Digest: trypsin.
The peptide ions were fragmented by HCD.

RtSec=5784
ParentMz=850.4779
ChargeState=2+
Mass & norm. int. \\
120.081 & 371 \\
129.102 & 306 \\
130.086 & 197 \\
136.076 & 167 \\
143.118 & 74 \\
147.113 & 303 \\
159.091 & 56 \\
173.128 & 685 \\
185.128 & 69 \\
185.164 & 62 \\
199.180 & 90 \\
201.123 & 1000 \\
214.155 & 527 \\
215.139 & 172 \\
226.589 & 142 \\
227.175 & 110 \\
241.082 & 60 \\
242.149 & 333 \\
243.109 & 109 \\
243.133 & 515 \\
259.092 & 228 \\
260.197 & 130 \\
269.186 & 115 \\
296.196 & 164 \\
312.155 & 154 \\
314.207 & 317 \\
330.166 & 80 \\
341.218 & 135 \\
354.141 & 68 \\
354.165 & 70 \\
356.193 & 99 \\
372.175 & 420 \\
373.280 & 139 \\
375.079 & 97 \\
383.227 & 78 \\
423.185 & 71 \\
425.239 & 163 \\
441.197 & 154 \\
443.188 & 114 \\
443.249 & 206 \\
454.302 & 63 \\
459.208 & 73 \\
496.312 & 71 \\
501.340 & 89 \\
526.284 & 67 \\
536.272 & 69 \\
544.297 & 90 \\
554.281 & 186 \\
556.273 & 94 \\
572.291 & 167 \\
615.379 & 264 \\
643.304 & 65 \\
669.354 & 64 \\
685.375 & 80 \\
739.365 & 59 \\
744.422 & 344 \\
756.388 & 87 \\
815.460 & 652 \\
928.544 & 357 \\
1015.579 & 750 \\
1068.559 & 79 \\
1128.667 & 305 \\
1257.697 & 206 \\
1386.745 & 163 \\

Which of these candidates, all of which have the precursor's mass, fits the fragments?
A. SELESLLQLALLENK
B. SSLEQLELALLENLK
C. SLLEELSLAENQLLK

C fits best.

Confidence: almost certain
Fragment assignments: 129.102 = y1-H2O, 130.086 = y1-NH3, 147.113 = y1, 173.128 = a2, 185.128 = int LA, 199.180 = int LL-CO, 201.123 = b2, 214.155 = int QL-CO, 215.139 = int LE-CO, 227.175 = int LL, 241.082 = int EE-H2O, 242.149 = int QL, 243.109 = int NQ, 243.133 = int LE, 259.092 = int EE, 260.197 = y2, 296.196 = b3-H2O, 312.155 = int ELS-H2O, 314.207 = b3, 330.166 = int ELS, 354.165 = int LEE-H2O, 356.193 = int NQL, 372.175 = int LEE, 373.280 = y3, 425.239 = b4-H2O, 443.188 = int AENQ, 443.249 = b4, 459.208 = int EELS, 501.340 = y4, 544.297 = a5, 554.281 = b5-H2O, 572.291 = b5, 615.379 = y5, 685.375 = b6, 744.422 = y6, 815.460 = y7, 928.544 = y8, 1015.579 = y9, 1128.667 = y10, 1257.697 = y11, 1386.745 = y12